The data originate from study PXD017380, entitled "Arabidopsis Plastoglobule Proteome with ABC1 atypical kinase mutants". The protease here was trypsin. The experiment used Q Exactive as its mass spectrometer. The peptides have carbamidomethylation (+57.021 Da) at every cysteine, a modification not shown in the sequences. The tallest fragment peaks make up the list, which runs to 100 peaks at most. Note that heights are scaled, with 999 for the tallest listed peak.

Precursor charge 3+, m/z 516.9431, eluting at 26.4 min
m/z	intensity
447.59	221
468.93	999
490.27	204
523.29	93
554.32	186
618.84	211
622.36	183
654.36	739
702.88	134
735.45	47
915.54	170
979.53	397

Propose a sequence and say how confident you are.
SGPAEKPM(+15.99)IVVNYK, probability 99%

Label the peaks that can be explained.
523.29 (y4+), 622.36 (y5+), 735.45 (y6+), 979.53 (y8+), 490.27 (y8++), 554.32 (y9++), 618.84 (y10++), 654.36 (y11++), 702.88 (y12++), 915.54 (y8-CH4SO+)